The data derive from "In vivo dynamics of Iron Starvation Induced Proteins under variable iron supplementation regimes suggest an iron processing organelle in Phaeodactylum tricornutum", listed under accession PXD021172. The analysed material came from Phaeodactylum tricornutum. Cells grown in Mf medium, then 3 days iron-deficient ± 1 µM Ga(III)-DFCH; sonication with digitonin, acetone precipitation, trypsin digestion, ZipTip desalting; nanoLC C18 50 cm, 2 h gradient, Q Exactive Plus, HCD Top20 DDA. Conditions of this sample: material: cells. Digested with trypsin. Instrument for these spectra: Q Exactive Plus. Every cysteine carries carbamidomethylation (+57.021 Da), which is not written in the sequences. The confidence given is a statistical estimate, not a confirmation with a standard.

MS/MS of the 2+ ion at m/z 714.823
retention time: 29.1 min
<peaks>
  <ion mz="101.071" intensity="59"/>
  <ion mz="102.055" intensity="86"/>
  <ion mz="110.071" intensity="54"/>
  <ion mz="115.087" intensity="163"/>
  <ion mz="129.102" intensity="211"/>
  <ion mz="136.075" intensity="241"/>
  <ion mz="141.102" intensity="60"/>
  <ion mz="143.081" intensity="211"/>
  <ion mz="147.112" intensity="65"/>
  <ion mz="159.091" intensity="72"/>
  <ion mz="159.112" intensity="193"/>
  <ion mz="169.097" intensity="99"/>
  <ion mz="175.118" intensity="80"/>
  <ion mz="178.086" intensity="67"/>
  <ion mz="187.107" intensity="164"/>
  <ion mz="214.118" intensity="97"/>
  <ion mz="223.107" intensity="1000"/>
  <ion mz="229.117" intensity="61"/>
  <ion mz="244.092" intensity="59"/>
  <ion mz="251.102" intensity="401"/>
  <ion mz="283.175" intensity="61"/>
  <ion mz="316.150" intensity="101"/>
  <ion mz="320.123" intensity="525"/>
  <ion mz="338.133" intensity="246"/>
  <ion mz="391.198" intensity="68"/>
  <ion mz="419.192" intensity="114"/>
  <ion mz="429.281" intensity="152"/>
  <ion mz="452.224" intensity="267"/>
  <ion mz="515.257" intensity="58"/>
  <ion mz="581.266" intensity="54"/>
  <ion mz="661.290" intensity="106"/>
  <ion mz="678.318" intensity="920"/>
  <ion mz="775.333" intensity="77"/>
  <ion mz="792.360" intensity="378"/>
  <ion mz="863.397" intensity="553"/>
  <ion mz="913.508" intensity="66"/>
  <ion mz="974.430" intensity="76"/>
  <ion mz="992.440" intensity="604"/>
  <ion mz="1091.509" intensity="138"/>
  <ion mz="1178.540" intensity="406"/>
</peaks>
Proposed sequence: SYSVQ(+0.98)ANPEGGRY
Confidence: 0.99
Modified residues: deamidation on Q5 | Bond coverage: 8 of 12 | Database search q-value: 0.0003 | Protein match: Multifunctional fusion protein (rbcS, Q9TK51) | Residues: 127-139 | Measured neutral mass: 1427.631 Da | Order not shown by the fragments: S1-Y2, G10-Y13
Interpreted peaks: y4 = 452.22 | y5 = 581.27 | y6 = 678.32 | y7 = 792.36 | y8 = 863.40 | y9 = 992.44 | y10 = 1091.51 | y11 = 1178.54 | b2 = 251.10 | b3 = 338.13 | y6-NH3 = 661.29 | y7-NH3 = 775.33 | y9-H2O = 974.43 | b3-H2O = 320.12 | b4-H2O = 419.19 | a2 = 223.11 | int SV-CO = 159.11 | int SV-H2O = 169.10 | int SV = 187.11 | int VQ(+0.98) = 229.12 | int EGG = 244.09 | int SVQ(+0.98) = 316.15 | E immonium = 102.06 | Y immonium = 136.08